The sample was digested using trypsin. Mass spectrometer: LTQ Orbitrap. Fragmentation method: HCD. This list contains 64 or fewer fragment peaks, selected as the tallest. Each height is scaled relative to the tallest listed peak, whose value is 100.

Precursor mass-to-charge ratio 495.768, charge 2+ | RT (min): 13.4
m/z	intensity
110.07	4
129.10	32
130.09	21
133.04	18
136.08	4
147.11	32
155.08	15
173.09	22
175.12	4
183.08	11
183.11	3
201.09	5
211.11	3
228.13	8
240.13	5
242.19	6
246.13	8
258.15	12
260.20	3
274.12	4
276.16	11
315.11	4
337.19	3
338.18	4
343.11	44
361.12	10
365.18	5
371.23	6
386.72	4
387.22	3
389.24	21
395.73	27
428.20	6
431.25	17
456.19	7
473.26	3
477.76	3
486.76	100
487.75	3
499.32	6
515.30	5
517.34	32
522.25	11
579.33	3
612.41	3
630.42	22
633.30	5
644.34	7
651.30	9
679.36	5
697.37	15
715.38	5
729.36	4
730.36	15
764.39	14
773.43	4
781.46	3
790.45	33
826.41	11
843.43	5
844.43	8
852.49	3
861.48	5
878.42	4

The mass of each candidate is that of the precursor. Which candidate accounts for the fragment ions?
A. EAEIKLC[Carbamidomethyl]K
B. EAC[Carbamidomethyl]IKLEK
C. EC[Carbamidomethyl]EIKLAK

B

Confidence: firm
Ion assignments: 486.76 parent-18(2+), 343.11 b3-18, 790.45 y6, 129.10 y1-18, 147.11 y1, 517.34 y4, 395.73 y6(2+), 630.42 y5, 173.09 a2, 130.09 y1-17, 389.24 y3, 133.04 immonium C(cam), 431.25 y7(2+), 697.37 b6-18, 258.15 y2-18, 276.16 y2, 183.08 b2-18, 826.41 b7-18, 361.12 b3, 844.43 b7, 246.13 internal C[Carbamidomethyl]I-28, 456.19 b4-18, 499.32 y4-18, 371.23 y3-18, 242.19 internal IK, 201.09 b2, 515.30 internal C[Carbamidomethyl]IKL, 715.38 b6, 274.12 internal C[Carbamidomethyl]I, 773.43 y6-17, 386.72 y6-18(2+), 387.22 y6-17(2+), 612.41 y5-18, 473.26 internal AC[Carbamidomethyl]IK